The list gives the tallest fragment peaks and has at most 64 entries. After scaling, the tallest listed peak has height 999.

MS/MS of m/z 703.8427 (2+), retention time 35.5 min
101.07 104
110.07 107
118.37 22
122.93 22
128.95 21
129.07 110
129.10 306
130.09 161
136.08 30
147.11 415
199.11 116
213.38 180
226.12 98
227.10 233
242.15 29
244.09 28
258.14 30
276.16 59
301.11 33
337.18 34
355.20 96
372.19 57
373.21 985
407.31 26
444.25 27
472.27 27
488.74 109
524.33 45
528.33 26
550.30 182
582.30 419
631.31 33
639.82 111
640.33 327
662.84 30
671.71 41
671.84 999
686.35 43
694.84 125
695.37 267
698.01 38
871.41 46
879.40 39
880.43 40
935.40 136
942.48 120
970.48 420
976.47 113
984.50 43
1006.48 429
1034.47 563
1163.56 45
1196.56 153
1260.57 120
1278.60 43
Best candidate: GADGVM[Oxidation]RTMVPEK
Assignment confidence: 0.90
Other possibilities: GADGVMRTM[Oxidation]VPEK 0.10
Molecular formula: C57H99N17O20S2
Calculated monoisotopic mass: 1405.6694 Da
Cleavages seen: 7 of 12
Protein: Clathrin coat assembly protein AP180 (Snap91, Q61548)
Species: Mus musculus
Observed mass: 1405.671 Da
Order taken from the database: G1-A2, V5-M9
Peak labels for the first candidate: a2 (101.07), b2 (129.07), y1-H2O (129.10), y1-NH3 (130.09), y1 (147.11), internal PE-CO (199.11), internal PE (227.10), b3 (244.09), y2-H2O (258.14), y2 (276.16), b4 (301.11), y3-H2O (355.20), y3 (373.21), y4 (472.27), y10-CH4SO++ (550.30), y10++ (582.30), y11++ (639.82), prec-CH4SO++ (671.84), y6-H2O (686.35), prec-H2O++ (694.84), b9-CH4SO (871.41), b9 (935.40), b10-CH4SO (970.48), a10 (1006.48), b10 (1034.47), b12 (1260.57)

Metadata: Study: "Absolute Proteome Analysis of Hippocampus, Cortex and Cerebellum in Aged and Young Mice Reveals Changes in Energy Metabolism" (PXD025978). Source organism: Mus musculus. Experimental condition: strain: C57BL/10J; extract: SDS lysate, MED FASP LysC and trypsin digest. Protein digestion was performed with trypsin. Instrument used: Q Exactive HF. Fragmentation used: HCD.